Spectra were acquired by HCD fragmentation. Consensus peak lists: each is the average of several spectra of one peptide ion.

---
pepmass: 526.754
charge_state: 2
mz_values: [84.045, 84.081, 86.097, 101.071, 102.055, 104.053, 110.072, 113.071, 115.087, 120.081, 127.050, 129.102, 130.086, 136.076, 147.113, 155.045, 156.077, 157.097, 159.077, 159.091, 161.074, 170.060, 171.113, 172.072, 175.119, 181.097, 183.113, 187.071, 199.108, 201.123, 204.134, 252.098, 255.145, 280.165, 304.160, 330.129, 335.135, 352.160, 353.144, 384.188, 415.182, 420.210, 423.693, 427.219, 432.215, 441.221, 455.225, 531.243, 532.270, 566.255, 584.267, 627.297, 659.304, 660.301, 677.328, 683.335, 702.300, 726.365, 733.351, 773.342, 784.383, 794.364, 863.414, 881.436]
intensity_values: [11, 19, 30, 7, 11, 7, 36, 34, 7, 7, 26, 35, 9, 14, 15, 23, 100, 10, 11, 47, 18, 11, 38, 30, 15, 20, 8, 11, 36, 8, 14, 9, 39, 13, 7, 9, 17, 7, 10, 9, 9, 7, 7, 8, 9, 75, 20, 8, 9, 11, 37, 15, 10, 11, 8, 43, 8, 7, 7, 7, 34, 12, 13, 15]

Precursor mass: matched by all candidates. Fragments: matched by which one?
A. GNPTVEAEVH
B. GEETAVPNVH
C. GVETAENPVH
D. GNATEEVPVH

A, namely GNPTVEAEVH. Number of matched b and y ions: 10 for A, 3 for B, 4 for C and 5 for D.

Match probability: 99%
Annotated peaks: y1 = 156.077; y2 = 255.145; y3 = 384.188; y4 = 455.225; y5 = 584.267; y6 = 683.335; y7 = 784.383; y8 = 881.436; y8^2 = 441.221; b2 = 172.072; y5-H2O = 566.255; y8-H2O^2 = 432.215; b2-NH3 = 155.045; b3-NH3 = 252.098; b4-H2O = 352.160; b4-NH3 = 353.144; int PT-CO = 171.113; int PT-H2O = 181.097; int TV-H2O = 183.113; int PT = 199.108; int TV = 201.123; int EAE = 330.129; int PTVE = 427.219; int PTVEAE = 627.297; E-H2O immonium = 84.045; E immonium = 102.055; H immonium = 110.072